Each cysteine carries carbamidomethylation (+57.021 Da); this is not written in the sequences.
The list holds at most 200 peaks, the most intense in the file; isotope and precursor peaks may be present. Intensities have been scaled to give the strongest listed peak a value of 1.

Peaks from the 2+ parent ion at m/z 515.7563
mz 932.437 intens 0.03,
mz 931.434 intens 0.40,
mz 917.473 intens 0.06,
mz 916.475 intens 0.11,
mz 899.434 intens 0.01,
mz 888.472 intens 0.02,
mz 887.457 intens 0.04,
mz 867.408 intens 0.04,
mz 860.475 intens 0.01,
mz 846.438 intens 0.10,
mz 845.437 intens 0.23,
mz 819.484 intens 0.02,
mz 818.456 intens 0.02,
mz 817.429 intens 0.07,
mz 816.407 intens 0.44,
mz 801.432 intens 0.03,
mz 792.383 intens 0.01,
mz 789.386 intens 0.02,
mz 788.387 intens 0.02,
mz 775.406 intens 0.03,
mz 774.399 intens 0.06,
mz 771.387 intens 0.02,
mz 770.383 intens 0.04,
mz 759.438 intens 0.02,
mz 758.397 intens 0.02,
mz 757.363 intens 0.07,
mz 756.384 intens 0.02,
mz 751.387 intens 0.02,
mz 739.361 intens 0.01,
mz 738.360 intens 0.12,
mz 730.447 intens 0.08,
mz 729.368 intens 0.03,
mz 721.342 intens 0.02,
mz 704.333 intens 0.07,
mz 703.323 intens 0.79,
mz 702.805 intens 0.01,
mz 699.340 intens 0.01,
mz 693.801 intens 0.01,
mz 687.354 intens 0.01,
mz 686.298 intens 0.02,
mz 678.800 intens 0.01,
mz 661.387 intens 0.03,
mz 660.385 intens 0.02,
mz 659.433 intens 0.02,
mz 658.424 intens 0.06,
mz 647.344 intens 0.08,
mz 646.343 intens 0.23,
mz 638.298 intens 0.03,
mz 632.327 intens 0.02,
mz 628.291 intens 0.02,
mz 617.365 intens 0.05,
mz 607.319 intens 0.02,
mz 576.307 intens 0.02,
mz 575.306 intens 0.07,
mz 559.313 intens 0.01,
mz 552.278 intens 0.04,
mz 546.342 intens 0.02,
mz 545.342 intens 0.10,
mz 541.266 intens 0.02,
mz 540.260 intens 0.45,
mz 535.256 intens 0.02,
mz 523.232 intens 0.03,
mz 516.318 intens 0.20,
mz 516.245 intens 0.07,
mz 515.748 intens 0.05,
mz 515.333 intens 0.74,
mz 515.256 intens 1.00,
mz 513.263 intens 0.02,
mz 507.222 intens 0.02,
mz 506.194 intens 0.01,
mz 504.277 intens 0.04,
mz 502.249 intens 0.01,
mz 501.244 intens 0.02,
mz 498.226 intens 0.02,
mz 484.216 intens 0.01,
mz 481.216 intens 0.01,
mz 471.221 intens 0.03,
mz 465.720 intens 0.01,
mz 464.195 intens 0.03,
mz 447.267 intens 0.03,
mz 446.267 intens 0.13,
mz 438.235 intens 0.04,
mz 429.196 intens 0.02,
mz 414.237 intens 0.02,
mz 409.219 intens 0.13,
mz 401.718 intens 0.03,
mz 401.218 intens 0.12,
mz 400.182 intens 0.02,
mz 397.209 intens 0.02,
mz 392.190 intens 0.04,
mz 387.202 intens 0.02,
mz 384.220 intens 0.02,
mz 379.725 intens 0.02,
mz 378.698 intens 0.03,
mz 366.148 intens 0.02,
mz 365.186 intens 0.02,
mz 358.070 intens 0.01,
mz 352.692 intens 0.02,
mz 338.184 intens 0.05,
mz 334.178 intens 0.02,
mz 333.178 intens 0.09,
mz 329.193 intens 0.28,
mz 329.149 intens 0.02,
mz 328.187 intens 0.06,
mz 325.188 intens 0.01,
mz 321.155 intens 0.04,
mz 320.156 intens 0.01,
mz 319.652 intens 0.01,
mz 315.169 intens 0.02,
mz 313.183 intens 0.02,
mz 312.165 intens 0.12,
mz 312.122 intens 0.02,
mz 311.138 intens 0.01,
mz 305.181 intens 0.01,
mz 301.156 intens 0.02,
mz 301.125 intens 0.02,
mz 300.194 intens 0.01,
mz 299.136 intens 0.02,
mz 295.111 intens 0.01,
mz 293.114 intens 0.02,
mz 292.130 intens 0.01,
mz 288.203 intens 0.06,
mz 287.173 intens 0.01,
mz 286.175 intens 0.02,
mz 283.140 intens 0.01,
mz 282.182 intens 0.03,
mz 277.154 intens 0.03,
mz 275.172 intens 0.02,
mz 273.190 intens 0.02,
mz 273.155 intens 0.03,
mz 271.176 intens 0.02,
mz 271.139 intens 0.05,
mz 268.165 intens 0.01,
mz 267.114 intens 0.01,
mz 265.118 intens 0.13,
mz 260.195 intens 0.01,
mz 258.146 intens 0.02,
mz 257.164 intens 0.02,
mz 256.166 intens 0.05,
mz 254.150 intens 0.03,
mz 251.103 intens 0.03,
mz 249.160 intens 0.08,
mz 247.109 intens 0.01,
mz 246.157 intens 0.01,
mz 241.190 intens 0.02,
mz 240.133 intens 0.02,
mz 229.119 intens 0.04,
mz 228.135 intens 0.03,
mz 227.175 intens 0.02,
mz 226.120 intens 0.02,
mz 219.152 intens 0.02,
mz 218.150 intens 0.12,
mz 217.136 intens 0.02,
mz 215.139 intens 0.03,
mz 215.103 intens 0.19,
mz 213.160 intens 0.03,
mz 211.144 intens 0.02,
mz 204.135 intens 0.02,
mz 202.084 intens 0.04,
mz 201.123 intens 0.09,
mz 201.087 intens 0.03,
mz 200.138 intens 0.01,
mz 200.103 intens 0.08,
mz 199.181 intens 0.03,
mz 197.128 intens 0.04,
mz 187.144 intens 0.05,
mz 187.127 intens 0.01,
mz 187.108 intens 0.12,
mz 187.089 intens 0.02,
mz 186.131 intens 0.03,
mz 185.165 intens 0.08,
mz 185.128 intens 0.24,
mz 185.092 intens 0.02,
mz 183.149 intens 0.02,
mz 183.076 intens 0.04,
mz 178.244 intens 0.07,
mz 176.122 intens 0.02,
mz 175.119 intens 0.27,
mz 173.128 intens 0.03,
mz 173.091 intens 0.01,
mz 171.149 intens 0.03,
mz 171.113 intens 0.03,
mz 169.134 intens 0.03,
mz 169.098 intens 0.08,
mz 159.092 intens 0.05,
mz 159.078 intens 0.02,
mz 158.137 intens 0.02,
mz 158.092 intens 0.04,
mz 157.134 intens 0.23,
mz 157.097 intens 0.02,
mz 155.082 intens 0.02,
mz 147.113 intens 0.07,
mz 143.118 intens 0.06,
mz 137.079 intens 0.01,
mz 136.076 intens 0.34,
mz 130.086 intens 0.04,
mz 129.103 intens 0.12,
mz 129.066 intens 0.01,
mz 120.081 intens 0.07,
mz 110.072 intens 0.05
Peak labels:
175.119 y1+ +R
338.184 y2+ +Y
409.219 y3+ +A
540.260 y4+ +M
703.323 y5+ +Y
816.407 y6+ +I
931.434 y7+ +D
215.103 b2+ +VD
328.187 b3+ +I
158.092 y1-NH3+
321.155 y2-NH3+
392.190 y3-NH3+
523.232 y4-NH3+
686.298 y5-NH3+
187.108 a2+
300.194 a3+
366.148 int. YMA
136.076 imm. Y
137.079 imm. Y isotope
176.122 y1+ isotope
541.266 y4+ isotope
704.333 y5+ isotope
932.437 y7+ isotope
Peptide matches: {"VDIYMAYR": 0.99}
Formula: C47H71N11O13S | Monoisotopic mass: 1029.4954 Da | Precursor mass error: +2.6 ppm | Explained intensity: 29% | Backbone bonds with an ion: 7 of 7 | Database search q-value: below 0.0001 | Neutral mass: 1029.498 Da

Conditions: The biological source of the sample is Moorella thermoacetica ATCC 39073. Sample conditions: strain: ATCC 39073. The peptides result from digestion with trypsin. Peptides were fragmented with HCD and the spectra were recorded on Orbitrap Fusion Lumos.